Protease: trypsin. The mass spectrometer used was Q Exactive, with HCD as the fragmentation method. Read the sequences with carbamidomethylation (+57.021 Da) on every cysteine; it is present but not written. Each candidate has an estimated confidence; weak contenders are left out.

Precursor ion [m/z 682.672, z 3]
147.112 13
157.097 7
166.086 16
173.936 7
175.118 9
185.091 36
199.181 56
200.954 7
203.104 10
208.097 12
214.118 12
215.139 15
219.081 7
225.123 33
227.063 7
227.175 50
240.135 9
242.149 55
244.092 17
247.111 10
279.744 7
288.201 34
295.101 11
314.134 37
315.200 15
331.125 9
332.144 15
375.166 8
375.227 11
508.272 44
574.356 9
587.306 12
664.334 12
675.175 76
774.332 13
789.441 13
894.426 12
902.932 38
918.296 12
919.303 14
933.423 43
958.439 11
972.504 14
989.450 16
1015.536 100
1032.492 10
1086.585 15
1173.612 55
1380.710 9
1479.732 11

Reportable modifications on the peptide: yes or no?
No, there is none to report.

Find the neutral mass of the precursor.
The m/z less the proton mass (1.00728), all multiplied by 3, is 2044.994 Da.

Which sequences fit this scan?
IQDSSENVSAPENTAKVEK
Probability: 0.99

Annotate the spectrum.
1015.536 -> y9, 1173.612 -> y11, 242.149 -> b2, 508.272 -> y9^2, 902.932 -> y17^2, 225.123 -> b2-17, 244.092 -> QD internal, 1086.585 -> y10, 774.332 -> b7, 789.441 -> y7, 147.112 -> y1, 214.118 -> NV internal, 587.306 -> y11^2, 894.426 -> y17-17^2, 375.227 -> y3, 958.439 -> y18-17^2, 331.125 -> QDS internal, 574.356 -> y5

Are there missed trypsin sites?
1, on the C-terminal side of K16.

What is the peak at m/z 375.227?
The ion at m/z 375.227 is y3, corresponding to the last 3 residues (VEK), charge 1+.